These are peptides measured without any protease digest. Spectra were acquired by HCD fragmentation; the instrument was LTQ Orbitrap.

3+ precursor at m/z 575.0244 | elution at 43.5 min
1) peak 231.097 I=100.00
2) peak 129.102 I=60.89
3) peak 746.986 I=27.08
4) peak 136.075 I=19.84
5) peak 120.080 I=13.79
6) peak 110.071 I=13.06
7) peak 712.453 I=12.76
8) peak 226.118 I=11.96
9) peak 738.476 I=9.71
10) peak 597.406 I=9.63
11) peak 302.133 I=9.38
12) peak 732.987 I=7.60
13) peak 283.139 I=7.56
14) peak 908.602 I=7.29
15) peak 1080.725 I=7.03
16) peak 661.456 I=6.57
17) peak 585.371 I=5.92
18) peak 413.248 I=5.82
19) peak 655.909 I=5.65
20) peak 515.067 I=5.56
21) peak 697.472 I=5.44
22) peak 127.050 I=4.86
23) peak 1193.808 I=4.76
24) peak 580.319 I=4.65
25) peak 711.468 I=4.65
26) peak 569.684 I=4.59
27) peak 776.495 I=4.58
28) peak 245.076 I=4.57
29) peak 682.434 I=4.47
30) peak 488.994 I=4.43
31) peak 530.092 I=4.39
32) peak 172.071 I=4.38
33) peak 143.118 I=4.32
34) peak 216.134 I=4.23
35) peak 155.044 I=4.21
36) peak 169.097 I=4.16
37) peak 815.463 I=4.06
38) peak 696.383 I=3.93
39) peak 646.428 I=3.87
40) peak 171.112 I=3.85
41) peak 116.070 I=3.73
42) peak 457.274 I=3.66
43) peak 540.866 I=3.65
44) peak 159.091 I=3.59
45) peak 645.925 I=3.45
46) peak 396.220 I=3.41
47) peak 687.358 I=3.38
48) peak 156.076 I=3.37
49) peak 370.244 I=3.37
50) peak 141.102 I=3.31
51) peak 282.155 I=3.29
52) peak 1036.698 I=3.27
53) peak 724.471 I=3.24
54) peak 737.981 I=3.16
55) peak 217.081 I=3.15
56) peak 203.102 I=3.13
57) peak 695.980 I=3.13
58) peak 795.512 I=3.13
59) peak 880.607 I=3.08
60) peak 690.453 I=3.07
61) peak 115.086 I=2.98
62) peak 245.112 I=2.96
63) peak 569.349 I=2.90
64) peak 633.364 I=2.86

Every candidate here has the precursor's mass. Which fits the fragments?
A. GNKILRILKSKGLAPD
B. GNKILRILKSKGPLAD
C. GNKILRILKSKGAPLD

(A)
In terms of matched b and y ions, the counts are 15 for A, 11 for B and 12 for C.

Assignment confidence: 99%
Fragment assignments: 141.102 = internal AP-CO, 143.118 = internal GL-CO, 155.044 = b2-NH3, 169.097 = internal AP, 171.112 = internal GL, 172.071 = b2, 216.134 = internal KS, 231.097 = y2, 282.155 = b3-H2O, 283.139 = b3-NH3, 302.133 = y3, 370.244 = internal KGLA, 396.220 = b4-NH3, 413.248 = b4, 569.349 = precursor-NH3 3+, 569.684 = precursor-NH3 3+ M+1, 645.925 = b12-H2O 2+, 646.428 = b12-H2O 2+ M+1, 655.909 = y12 2+, 682.434 = b6, 687.358 = y7, 711.468 = b13 2+, 712.453 = y13 2+, 737.981 = b14-H2O 2+, 738.476 = b14-NH3 2+, 746.986 = b14 2+, 776.495 = y14 2+, 795.512 = b7, 815.463 = y8, 880.607 = a8, 908.602 = b8, 1036.698 = b9